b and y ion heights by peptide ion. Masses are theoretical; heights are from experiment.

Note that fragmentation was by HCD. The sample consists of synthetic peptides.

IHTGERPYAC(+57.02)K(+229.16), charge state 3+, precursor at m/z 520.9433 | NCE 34
251.150 28.0 b2
352.198 2.0 b3
376.276 2.0 y1
434.233 1.0 y5++
512.284 4.0 y6++
536.306 2.0 y2
576.805 2.0 y7++
605.316 25.0 y8++
607.344 1.0 y3
655.840 100.0 y9++
867.460 4.0 y5

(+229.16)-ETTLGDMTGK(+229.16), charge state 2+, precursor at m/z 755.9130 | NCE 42
359.213 100.0 b1
376.276 43.0 y1
433.297 56.0 y2
460.260 54.0 b2
534.345 33.0 y3
561.308 65.0 b3
665.385 50.0 y4
674.392 20.0 b4
731.414 13.0 b5
780.412 11.0 y5
837.434 24.0 y6
846.441 67.0 b6
950.518 9.0 y7
977.481 7.0 b7
1051.566 5.0 y8
1078.529 3.0 b8
1152.613 6.0 y9

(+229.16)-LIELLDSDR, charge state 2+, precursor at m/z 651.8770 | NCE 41
175.119 100.0 y1
290.146 5.0 y2
343.254 53.0 b1
377.178 94.0 y3
456.338 26.0 b2
492.205 7.0 y4
585.381 68.0 b3
605.289 6.0 y5
698.465 39.0 b4
718.373 17.0 y6
811.549 8.0 b5
847.416 11.0 y7
926.576 20.0 b6
960.500 17.0 y8
1013.608 1.0 b7
1128.635 10.0 b8

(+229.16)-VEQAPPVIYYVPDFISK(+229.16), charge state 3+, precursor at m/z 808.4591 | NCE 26
376.276 8.0 y1
463.308 19.0 y2
468.274 29.0 y6++
517.808 6.0 y7++
576.392 7.0 y3
657.377 13.0 b4
723.460 7.0 y4
754.430 2.0 b5
838.487 4.0 y5
935.540 100.0 y6
950.551 18.0 b7
1034.608 8.0 y7
1063.635 23.0 b8
1197.672 3.0 y8
1226.698 8.0 b9
1360.735 2.0 y9
1389.762 3.0 b10
1488.830 14.0 b11

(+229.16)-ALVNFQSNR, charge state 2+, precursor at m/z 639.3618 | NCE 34
175.119 69.0 y1
289.162 10.0 y2
301.207 100.0 b1
376.194 13.0 y3
414.291 88.0 b2
504.252 10.0 y4
513.360 63.0 b3
627.403 90.0 b4
651.321 13.0 y5
765.364 29.0 y6
774.471 32.0 b5
864.432 28.0 y7
902.530 23.0 b6
977.516 33.0 y8
989.562 9.0 b7
1103.605 16.0 b8

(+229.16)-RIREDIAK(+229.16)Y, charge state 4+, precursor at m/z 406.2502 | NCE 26
182.081 10.0 y1
193.639 1.0 b1++
262.171 3.0 b4+++
300.514 100.0 b5+++
328.232 1.0 b3++
338.208 7.0 b6+++
361.887 20.0 b7+++
450.267 14.0 b5++
480.973 41.0 b8+++
506.809 7.0 b6++
539.339 27.0 y2
542.327 4.0 b7++
610.376 10.0 y3
723.460 25.0 y4

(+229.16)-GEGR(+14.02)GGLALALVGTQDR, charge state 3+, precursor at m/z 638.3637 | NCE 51
175.119 100.0 y1
287.192 10.0 b1
290.146 9.0 y2
322.190 3.0 b4++
379.211 7.0 b6++
416.234 19.0 b2
418.204 6.0 y3
435.753 12.0 b7++
471.272 44.0 b8++
473.256 13.0 b3
519.252 4.0 y4
527.814 44.0 b9++
563.333 36.0 b10++
576.274 20.0 y5
619.875 5.0 b11++
675.342 13.0 y6
757.415 2.0 b6
788.426 7.0 y7
859.463 10.0 y8
870.500 4.0 b7
941.537 9.0 b8
972.547 4.0 y9
1043.584 2.0 y10
1054.621 5.0 b9
1125.658 4.0 b10
1213.690 1.0 y12

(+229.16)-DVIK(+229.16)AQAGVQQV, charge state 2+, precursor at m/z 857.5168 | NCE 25
246.145 7.0 y2
345.197 8.0 b1
374.203 9.0 y3
444.266 5.0 b2
557.350 14.0 b3
592.874 14.0 b7++
601.330 4.0 y6
621.385 11.0 b8++
670.919 39.0 b9++
729.389 4.0 y7
734.948 74.0 b10++
798.977 100.0 b11++
800.426 5.0 y8
914.608 9.0 b4
985.645 6.0 b5
1113.703 8.0 b6
1157.684 6.0 y9
1184.740 6.0 b7
1241.762 5.0 b8
1270.768 4.0 y10
1340.830 15.0 b9
1369.836 5.0 y11
1468.889 5.0 b10

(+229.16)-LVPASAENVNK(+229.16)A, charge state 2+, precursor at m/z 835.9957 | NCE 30
343.254 10.0 b1
442.323 7.0 b2
447.313 26.0 y2
539.375 100.0 b3
561.356 39.0 y3
610.413 54.0 b4
660.424 16.0 y4
697.445 26.0 b5
768.482 21.0 b6
774.467 32.0 y5
791.472 88.0 b11++
897.524 26.0 b7
903.510 26.0 y6
974.547 23.0 y7
1011.567 17.0 b8
1061.579 47.0 y8
1110.636 19.0 b9
1132.616 72.0 y9
1229.669 3.0 y10